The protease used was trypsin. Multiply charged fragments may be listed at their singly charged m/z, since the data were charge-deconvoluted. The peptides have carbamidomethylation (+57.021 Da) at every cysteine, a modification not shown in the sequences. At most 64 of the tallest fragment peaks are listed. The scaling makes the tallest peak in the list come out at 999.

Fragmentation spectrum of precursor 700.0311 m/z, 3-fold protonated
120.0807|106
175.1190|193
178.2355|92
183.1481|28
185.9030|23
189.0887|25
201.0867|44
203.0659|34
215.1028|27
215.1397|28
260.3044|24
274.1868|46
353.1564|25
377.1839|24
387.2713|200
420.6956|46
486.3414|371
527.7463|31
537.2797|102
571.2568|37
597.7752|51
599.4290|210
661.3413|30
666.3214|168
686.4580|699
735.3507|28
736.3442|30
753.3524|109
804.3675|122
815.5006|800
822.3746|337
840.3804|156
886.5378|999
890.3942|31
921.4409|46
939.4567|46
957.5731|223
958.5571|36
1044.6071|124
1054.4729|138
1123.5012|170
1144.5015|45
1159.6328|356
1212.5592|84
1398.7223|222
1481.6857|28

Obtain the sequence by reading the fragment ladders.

Converting the precursor at m/z 700.0311 (3+) to neutral mass gives 2097.071 Da.

Reading the y ions from the C-terminus, with water plus a proton (19.018) as the start:
y1 175.1190: +156.1012 = R
y2 274.1868: +99.0678 = V
y3 387.2713: +113.0845 = L/I
y4 486.3414: +99.0701 = V
y5 599.4290: +113.0876 = L/I
y6 686.4580: +87.0290 = S
y7 815.5006: +129.0426 = E
y8 886.5378: +71.0372 = A
y9 957.5731: +71.0353 = A
y10 1044.6071: +87.0340 = S
y11 1159.6328: +115.0257 = D
Gap between the last y ion and the whole peptide (MH+): 938.45 = residues left unassigned

Reading the b ions from the N-terminus, with a proton (1.007) as the start:
b2 215.1397: +214.1324 = tentatively L/I + T, order unknown
b? 537.2797: +322.1400 = residues left unassigned
b? 666.3214: +129.0417 = E
b? 753.3524: +87.0310 = S
b? 840.3804: +87.0280 = S
b? 939.4567: +99.0763 = V
b? 1054.4729: +115.0162 = D
b? 1212.5592: +158.0863 = tentatively A + S, or G + T, order unknown

Reading, N- to C-terminus: <214.1324><322.1400>ESSVDSAAESLVLVR (unresolved stretches are given as masses). Read L as L or I.

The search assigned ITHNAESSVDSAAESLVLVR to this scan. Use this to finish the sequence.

- IT: calculated 214.132, observed 214.1324
- HNA: calculated 322.139, observed 322.1400
Peptide mass: 2097.070 Da (calculated).

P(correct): 0.99
Fragment annotation: 175.1190 is y1, 201.0867 is int AE, 203.0659 is int DS, 215.1028 is int VD, 215.1397 is b2, 274.1868 is y2, 353.1564 is int THN, 377.1839 is b7 2+, 387.2713 is y3, 420.6956 is b8 2+, 486.3414 is y4, 527.7463 is b10 2+, 537.2797 is b5, 571.2568 is b11 2+, 597.7752 is b12-H2O 2+, 599.4290 is y5, 666.3214 is b6, 686.4580 is y6, 735.3507 is b7-H2O, 753.3524 is b7, 815.5006 is y7, 822.3746 is b8-H2O, 840.3804 is b8, 886.5378 is y8, 921.4409 is b9-H2O, 939.4567 is b9, 957.5731 is y9, 1044.6071 is y10, 1054.4729 is b10, 1123.5012 is b11-H2O, 1159.6328 is y11, 1212.5592 is b12